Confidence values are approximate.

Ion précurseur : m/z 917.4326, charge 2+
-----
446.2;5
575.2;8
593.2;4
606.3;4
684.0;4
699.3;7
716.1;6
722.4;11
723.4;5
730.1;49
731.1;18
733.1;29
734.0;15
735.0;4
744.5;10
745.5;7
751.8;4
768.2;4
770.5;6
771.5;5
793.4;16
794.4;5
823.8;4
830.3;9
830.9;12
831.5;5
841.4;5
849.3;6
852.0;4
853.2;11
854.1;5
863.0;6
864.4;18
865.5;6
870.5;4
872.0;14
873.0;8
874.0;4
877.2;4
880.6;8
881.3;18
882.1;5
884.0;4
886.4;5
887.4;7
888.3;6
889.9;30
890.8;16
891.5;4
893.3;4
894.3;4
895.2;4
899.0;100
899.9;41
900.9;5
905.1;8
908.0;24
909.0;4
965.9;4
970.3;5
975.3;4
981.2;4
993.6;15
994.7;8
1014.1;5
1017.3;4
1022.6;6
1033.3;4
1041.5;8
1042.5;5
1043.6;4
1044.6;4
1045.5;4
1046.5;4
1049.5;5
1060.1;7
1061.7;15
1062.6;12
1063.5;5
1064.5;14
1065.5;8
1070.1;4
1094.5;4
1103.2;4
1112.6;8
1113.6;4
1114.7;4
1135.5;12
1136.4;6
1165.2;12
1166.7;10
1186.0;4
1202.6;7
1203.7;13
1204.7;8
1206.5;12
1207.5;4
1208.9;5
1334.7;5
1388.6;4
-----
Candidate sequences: {"EVAAEQAAAEAAFEAEAR": "99%"}
Elemental formula: C77H120N22O30
Error: -1.9 ppm
Matched intensity: 24%
Bonds covered: 11 of 17
Protein: Uncharacterized protein (CHLRE_01g016500v5, A0A2K3E5Y6)
Protein's organism: Chlamydomonas reinhardtii
Neutral mass: 1832.851 Da
Stretches of unproven order: V2-E5, A15-R18
Peak assignments: 446.2 -> y4, 575.2 -> y5, 699.3 -> b7, 722.4 -> y6, 723.4 -> y6 isotope, 770.5 -> b8, 793.4 -> y7, 794.4 -> y7 isotope, 841.4 -> b9, 853.2 -> y17++, 864.4 -> y8, 865.5 -> y8 isotope, 993.6 -> y9, 994.7 -> y9 isotope, 1041.5 -> b11, 1042.5 -> b11 isotope, 1046.5 -> y10-H2O, 1064.5 -> y10, 1065.5 -> y10 isotope, 1094.5 -> b12-H2O, 1112.6 -> b12, 1113.6 -> b12 isotope, 1135.5 -> y11, 1136.4 -> y11 isotope, 1206.5 -> y12, 1207.5 -> y12 isotope, 1334.7 -> y13, 1388.6 -> b14

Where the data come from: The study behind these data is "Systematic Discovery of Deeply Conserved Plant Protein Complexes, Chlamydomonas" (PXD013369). Species: Chlamydomonas reinhardtii. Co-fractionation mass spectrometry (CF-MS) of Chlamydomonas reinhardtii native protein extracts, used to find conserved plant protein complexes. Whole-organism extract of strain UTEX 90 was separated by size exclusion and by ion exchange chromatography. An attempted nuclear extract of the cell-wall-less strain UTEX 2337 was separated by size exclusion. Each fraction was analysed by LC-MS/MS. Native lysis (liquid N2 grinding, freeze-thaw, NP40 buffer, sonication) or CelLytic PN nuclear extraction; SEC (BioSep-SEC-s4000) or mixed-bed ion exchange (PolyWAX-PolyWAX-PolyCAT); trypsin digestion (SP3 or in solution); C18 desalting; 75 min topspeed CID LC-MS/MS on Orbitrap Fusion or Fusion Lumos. The protease here was trypsin. Fragment m/z values are accurate only to about 0.5.